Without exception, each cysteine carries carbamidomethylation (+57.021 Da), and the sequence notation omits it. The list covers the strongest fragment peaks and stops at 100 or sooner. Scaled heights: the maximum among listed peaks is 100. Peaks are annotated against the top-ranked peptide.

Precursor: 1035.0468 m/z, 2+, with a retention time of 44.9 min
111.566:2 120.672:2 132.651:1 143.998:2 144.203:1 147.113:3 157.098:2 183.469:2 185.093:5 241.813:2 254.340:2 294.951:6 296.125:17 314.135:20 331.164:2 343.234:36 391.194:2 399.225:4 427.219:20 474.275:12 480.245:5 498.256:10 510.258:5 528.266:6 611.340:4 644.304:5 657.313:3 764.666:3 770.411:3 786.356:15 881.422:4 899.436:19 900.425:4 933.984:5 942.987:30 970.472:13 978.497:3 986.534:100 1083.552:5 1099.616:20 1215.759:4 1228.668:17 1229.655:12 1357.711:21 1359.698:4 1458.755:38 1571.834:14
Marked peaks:
y1 +K: 147.113
y3 +PV: 343.234
y4 +M: 474.275
y9: 986.534
y10 +L: 1099.616
y11 +E: 1228.668
y12 +E: 1357.711
y13 +T: 1458.755
y14 +I: 1571.834
y17^2 +PSE: 942.987
y18^2 +A: 978.497
b5: 498.256
b6 +I: 611.340
b9 +TEE: 970.472
b10 +L: 1083.552
y17-18^2: 933.984
b5-18: 480.245
internal PS-28: 157.098
internal PS: 185.093
internal PSE-18: 296.125
internal PSE: 314.135
internal PSEI: 427.219
internal PSEIT: 528.266
internal PSSQLM: 644.304
internal PSEITE: 657.313
Likeliest peptide: LAPSEITEELPSSQLMPVK (confidence 99%)
Modifications: none | Elemental formula: C91H153N21O31S | Bond coverage: 11 of 18

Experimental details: Taxon: Homo sapiens. Protease for the digest: trypsin. Precursors were fragmented using HCD.